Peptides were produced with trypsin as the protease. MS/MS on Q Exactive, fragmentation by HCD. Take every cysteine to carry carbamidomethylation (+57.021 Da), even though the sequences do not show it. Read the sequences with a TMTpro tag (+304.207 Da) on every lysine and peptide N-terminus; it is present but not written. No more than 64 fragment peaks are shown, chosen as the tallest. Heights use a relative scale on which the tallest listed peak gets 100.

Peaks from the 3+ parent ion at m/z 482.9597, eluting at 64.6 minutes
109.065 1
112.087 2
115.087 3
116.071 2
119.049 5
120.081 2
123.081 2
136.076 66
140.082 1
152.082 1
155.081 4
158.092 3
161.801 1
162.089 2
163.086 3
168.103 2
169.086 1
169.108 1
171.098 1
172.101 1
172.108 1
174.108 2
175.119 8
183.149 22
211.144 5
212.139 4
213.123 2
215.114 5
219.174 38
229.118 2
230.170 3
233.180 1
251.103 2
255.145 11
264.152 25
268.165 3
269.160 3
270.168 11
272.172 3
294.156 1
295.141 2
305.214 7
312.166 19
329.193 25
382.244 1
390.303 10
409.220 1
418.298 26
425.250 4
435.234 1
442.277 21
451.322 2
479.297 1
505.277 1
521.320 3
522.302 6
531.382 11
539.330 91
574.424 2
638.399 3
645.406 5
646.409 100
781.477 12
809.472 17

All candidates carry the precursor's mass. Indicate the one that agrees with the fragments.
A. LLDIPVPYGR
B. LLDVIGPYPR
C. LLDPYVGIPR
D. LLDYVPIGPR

The answer is D. Matching b and y ions: 4 for A, 6 for B, 6 for C and 11 for D.

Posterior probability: 99%
Peak annotations: {"646.41": "b3", "539.33": "y5", "136.08": "Y immonium", "418.30": "b1", "329.19": "y3", "183.15": "int. PI-CO", "442.28": "y4", "312.17": "y3-NH3", "809.47": "b4", "781.48": "a4", "255.15": "y2-NH3", "531.38": "b2", "270.17": "y5^2", "390.30": "a1", "175.12": "y1", "305.21": "cleaved tag", "522.30": "y5-NH3", "211.14": "int. PI", "155.08": "int. GP", "425.25": "y4-NH3", "158.09": "y1-NH3", "638.40": "y6", "272.17": "y2", "268.17": "int. PIG", "112.09": "R-NH3 immonium", "229.12": "int. LD"}